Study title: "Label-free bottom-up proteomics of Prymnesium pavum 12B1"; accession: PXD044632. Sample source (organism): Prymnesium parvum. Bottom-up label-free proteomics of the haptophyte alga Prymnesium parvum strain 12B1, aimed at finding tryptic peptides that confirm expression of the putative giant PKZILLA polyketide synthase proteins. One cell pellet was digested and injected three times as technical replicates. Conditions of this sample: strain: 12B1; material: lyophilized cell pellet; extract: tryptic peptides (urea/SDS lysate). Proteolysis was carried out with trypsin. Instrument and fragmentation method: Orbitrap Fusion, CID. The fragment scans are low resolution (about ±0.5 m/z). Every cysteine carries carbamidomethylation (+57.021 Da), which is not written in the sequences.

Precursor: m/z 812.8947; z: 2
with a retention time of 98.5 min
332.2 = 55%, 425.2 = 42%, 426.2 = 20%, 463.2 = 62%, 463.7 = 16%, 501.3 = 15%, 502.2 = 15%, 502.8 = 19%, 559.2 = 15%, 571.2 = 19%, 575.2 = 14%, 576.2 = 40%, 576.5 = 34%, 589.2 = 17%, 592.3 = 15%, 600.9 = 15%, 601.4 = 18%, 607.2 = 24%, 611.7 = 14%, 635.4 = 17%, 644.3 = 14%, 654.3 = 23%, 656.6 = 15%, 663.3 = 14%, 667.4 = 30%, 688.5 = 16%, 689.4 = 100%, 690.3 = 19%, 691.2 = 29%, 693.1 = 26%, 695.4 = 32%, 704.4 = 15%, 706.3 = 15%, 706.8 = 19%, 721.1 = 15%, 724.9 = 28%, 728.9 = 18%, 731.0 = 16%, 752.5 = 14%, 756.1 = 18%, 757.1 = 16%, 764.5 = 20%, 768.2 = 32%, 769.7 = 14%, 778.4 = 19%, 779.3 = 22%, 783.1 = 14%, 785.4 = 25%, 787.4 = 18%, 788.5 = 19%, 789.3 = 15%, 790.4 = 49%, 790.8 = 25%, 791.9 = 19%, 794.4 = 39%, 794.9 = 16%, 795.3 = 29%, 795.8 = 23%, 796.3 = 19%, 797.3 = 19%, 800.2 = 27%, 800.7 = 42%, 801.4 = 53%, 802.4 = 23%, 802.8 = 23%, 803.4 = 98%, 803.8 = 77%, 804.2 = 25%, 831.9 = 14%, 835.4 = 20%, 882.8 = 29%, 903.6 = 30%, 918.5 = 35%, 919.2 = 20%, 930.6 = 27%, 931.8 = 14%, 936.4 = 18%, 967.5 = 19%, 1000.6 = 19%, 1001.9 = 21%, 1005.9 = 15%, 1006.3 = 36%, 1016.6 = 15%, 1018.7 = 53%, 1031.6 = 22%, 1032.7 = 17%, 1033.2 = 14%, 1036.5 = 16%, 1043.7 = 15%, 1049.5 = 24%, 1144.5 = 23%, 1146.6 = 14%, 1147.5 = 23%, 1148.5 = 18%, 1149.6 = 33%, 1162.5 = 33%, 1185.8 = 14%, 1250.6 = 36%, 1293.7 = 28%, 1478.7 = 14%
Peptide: SASETMDTLLLMGQK (0.99)
Mods: none; Chemical formula: C67H117N17O25S2; Bond coverage: 9 of 14; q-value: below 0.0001; Protein: Protein kinase domain-containing protein (AB1Y20_006453, A0AB34IYU2); Protein positions: 522-536; Species: Prymnesium parvum; Residues the ladder does not order: S1-E4, T8-L9, G13-Q14
Peak annotations:
- y3, 332.2
- y4, 463.2
- y5-NH3, 559.2
- y10^2+, 575.2
- y5, 576.2
- b6-H2O, 589.2
- b6, 607.2
- y6, 689.4
- y6 iso1, 690.3
- parent-H2O^2+, 803.8
- y8, 903.6
- b9, 936.4
- y9-H2O, 1000.6
- y9, 1018.7
- b10, 1049.5
- b11-H2O, 1144.5
- y10, 1149.6
- b11, 1162.5
- y11, 1250.6
- b12, 1293.7
- b14, 1478.7